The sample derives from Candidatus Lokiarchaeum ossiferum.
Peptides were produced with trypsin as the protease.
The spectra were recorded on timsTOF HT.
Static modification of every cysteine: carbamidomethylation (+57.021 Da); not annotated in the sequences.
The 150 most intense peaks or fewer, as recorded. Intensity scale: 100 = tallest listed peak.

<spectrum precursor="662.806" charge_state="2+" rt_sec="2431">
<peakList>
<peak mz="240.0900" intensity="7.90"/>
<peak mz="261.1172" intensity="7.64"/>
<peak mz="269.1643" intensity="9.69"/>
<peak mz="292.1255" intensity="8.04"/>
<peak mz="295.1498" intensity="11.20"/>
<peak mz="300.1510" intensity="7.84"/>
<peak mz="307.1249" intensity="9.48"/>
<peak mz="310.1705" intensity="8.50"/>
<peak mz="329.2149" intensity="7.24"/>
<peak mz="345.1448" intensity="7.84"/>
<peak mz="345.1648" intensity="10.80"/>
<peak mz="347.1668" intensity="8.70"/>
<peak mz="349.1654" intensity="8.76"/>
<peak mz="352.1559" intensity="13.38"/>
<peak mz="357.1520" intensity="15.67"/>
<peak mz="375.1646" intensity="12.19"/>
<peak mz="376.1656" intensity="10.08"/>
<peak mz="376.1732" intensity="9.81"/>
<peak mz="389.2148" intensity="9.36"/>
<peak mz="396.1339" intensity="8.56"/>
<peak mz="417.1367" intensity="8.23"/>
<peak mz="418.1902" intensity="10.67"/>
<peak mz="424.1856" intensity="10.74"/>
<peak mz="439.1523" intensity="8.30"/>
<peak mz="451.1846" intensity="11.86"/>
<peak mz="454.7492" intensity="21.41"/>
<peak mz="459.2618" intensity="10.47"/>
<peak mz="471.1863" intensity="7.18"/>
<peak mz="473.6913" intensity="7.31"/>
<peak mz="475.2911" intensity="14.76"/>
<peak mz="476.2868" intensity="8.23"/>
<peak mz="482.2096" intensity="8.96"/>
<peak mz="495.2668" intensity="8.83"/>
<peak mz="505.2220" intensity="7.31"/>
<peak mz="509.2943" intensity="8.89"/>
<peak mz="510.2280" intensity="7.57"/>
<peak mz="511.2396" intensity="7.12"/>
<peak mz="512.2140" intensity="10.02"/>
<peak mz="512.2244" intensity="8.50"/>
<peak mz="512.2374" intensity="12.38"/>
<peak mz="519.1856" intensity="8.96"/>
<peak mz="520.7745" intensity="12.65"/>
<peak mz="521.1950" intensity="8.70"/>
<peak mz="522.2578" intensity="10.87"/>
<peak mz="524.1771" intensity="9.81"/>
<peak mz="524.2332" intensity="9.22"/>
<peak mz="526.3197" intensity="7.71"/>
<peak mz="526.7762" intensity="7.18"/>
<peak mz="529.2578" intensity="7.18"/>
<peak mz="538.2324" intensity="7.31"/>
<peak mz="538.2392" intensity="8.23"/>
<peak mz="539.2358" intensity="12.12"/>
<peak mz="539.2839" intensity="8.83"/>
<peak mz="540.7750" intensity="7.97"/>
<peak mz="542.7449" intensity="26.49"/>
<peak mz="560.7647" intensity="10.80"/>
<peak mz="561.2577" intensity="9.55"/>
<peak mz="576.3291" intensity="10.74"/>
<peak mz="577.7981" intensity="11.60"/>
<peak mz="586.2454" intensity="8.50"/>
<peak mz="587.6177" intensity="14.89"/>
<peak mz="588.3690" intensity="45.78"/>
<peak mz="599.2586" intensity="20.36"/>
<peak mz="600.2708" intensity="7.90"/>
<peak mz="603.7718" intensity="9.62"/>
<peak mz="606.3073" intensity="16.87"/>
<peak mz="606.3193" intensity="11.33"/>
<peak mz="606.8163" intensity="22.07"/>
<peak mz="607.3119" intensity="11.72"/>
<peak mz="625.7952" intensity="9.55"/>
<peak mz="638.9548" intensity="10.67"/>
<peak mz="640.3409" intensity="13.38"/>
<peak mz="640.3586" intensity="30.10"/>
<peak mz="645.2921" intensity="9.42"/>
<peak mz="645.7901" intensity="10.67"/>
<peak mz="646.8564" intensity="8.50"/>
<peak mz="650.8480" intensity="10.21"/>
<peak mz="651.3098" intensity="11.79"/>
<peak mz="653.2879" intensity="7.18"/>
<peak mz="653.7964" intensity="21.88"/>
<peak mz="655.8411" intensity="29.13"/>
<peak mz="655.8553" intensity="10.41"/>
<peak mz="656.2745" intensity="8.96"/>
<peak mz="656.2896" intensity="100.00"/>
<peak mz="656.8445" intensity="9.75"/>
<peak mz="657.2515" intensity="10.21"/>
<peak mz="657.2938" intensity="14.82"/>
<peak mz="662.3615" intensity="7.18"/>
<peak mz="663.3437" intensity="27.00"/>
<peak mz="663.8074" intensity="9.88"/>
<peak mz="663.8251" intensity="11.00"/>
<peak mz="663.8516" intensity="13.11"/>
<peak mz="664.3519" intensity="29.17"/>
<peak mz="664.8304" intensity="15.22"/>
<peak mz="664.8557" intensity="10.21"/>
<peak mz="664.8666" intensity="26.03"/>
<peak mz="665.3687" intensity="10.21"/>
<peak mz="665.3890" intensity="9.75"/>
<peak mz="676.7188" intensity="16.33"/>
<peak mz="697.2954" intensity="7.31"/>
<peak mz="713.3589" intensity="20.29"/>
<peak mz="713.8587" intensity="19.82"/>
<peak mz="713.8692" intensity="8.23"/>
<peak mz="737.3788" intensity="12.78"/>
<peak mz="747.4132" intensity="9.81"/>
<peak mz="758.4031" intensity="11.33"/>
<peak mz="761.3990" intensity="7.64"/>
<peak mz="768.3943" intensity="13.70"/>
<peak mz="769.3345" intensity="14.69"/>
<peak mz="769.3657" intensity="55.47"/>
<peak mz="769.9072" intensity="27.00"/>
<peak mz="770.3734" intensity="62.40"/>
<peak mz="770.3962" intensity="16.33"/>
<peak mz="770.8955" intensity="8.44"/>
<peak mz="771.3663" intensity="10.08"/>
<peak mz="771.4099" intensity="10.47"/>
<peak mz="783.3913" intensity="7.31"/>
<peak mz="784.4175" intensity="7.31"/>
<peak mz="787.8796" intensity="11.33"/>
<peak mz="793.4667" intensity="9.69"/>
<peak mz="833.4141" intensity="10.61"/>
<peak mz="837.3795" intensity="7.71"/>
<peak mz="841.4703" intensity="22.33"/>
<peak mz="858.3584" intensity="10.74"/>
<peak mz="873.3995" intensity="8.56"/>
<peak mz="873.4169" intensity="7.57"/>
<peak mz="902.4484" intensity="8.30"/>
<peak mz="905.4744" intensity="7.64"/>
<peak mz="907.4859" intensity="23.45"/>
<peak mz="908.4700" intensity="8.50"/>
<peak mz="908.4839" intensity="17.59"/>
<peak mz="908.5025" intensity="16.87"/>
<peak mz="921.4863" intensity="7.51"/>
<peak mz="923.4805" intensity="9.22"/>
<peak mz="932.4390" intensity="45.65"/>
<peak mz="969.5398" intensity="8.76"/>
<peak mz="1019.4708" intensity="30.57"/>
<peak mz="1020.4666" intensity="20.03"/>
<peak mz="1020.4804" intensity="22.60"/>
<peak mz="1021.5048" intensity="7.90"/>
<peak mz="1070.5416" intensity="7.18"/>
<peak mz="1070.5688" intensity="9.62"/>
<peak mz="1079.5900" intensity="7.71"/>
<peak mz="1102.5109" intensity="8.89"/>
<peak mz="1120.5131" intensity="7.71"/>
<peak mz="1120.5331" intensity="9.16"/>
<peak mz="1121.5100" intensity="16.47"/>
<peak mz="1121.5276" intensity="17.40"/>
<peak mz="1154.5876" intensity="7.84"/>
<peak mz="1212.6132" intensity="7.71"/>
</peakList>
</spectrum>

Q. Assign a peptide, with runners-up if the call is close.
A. GFTSYLGSYSDK, confident

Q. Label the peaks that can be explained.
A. {"349.1654": "y3", "512.2374": "y4", "599.2586": "y5", "656.2896": "y6", "769.3657": "y7", "932.4390": "y8", "1019.4708": "y9", "1120.5331": "y10", "560.7647": "y10^2", "1102.5109": "y10-18", "625.7952": "y11-17^2", "375.1646": "b4-18", "538.2392": "b5-18", "651.3098": "b6-18", "653.7964": "prec-18^2", "657.2938": "y6 isotope", "1020.4804": "y9 isotope"}
Apparently also in the isolation window: ESYALDVGGGAESLNTIHR/3 at m/z 663.66, with b4 451.1846, y5 640.3586, b11 1020.4666, y11 1154.5876